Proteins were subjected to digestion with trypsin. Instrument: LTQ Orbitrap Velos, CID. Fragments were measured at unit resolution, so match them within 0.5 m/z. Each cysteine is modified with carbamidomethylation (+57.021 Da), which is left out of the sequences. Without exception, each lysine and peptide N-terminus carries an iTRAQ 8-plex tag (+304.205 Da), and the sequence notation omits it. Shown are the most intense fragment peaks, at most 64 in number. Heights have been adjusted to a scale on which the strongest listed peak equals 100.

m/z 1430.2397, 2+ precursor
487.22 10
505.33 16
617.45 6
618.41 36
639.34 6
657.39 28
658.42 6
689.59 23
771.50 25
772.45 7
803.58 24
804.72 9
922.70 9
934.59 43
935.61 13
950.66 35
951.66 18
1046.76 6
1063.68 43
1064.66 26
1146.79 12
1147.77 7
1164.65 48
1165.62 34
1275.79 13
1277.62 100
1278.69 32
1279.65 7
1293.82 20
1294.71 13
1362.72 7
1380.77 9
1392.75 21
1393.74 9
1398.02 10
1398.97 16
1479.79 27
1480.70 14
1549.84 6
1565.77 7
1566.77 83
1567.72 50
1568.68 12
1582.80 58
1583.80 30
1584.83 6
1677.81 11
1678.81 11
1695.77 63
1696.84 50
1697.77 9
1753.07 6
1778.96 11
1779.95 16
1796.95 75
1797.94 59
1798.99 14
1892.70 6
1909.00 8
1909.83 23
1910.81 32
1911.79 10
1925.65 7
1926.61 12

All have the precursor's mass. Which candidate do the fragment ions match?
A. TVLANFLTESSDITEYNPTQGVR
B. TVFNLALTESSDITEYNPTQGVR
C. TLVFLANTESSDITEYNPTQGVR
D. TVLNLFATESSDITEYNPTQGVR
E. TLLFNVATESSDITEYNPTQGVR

Candidate A, TVLANFLTESSDITEYNPTQGVR.

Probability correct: 0.99
Marked peaks: {"b2-H2O": 487.22, "b2": 505.33, "b3": 618.41, "y6": 657.39, "y6 isotope": 658.42, "b4": 689.59, "y7": 771.50, "y7 isotope": 772.45, "b5": 803.58, "b5 isotope": 804.72, "a6": 922.70, "y8": 934.59, "y8 isotope": 935.61, "b6": 950.66, "b6 isotope": 951.66, "b7-NH3": 1046.76, "b7 or y9": 1063.68, "b8-H2O": 1146.79, "y10 or b8": 1164.65, "b9-H2O": 1275.79, "y11": 1277.62, "y11 isotope": 1278.69, "b9": 1293.82, "b9 isotope": 1294.71, "b10-H2O": 1362.72, "b10": 1380.77, "y12": 1392.75, "y12 isotope": 1393.74, "y13": 1479.79, "y13 isotope": 1480.70, "y14-NH3": 1549.84, "b12-NH3": 1565.77, "y14": 1566.77, "y14 isotope": 1567.72, "b12": 1582.80, "b12 isotope": 1583.80, "y15-H2O or b13-H2O": 1677.81, "y15": 1695.77, "y15 isotope": 1696.84, "b14-H2O": 1778.96, "b14-NH3 or y16-NH3": 1779.95, "y16 or b14": 1796.95, "b15-NH3": 1909.00, "y17": 1909.83, "y17 isotope": 1910.81}